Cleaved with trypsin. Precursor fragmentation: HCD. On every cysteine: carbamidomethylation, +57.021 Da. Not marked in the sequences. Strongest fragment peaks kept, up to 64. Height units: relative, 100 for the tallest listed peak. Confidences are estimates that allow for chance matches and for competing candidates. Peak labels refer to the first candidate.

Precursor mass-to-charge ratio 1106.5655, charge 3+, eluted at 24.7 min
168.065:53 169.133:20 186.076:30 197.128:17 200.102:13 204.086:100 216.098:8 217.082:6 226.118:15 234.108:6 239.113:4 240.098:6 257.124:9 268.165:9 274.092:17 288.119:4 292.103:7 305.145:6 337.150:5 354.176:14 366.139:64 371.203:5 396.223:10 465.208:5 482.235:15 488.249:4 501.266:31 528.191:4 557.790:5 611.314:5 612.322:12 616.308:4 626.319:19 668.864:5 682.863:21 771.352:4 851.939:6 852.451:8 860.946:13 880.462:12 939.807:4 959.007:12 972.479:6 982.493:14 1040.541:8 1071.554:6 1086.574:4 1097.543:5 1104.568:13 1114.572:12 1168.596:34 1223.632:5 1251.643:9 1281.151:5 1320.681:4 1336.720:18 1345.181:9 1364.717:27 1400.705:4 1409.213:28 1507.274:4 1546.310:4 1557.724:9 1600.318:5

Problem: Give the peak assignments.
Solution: 234.108 y2; 305.145 y3; 501.266 y5; 982.493 y9; 880.462 b7; 1114.572 b9; 557.790 b9^2+; 1251.643 b10; 626.319 b10^2+; 1364.717 b11; 682.863 b11^2+; 860.946 b15^2+; 959.007 b17^2+; 1040.541 b18^2+; 1104.568 b19^2+; 1168.596 b20^2+; 1281.151 b22^2+; 1345.181 b23^2+; 1409.213 b24^2+; 1507.274 b26^2+; 216.098 y2-H2O; 217.082 y2-NH3; 288.119 y3-NH3; 611.314 y6-H2O; 1097.543 b9-NH3; 851.939 b15-H2O^2+; 1400.705 b24-NH3^2+; 1086.574 a9; 1223.632 a10; 1336.720 a11; 268.165 internal APV; 354.176 internal QQP; 396.223 internal QPVA; 482.235 internal QQQP; 488.249 internal PVYQ; 616.308 internal PVYQQ

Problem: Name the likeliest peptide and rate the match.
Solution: RPLEQQQPHHIPTSAPVYQQPQQQPVAQS (99%)